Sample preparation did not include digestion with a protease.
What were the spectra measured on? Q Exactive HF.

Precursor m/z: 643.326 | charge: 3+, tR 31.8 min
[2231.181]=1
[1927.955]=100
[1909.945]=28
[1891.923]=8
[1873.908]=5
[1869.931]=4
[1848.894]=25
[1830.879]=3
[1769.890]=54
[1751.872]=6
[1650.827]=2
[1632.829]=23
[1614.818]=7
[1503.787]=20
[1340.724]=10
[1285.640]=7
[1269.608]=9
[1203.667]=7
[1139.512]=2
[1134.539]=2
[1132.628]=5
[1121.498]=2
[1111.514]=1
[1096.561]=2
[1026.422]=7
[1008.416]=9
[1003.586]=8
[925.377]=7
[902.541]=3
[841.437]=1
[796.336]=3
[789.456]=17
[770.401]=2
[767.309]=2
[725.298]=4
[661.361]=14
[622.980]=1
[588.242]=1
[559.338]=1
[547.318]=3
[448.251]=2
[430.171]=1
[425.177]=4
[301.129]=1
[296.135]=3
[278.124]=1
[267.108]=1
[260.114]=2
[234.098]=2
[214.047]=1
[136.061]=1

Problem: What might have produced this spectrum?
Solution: GTHEYHAETIKNVRTAT
Probability correct: 0.99
Other candidates: none close

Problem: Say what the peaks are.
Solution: 267.108 [internal HE], 278.124 [b3-H2O], 296.135 [b3], 301.129 [internal YH], 425.177 [b4], 430.171 [internal HEY], 448.251 [y4], 547.318 [y5], 588.242 [b5], 661.361 [y6], 725.298 [b6], 789.456 [y7], 796.336 [b7], 902.541 [y8], 925.377 [b8], 1003.586 [y9], 1008.416 [b9-H2O], 1026.422 [b9], 1111.514 [a10], 1121.498 [b10-H2O], 1132.628 [y10], 1139.512 [b10], 1203.667 [y11], 1340.724 [y12], 1503.787 [y13], 1614.818 [y14-H2O], 1632.829 [y14], 1751.872 [y15-H2O], 1769.890 [y15], 1927.955 [p]

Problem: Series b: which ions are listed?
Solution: b3, b4, b5, b6, b7, b8, b9 and b10.

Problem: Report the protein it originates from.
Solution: Pyruvate kinase PKM (PKM, P14618, Homo sapiens), residues 79 to 95.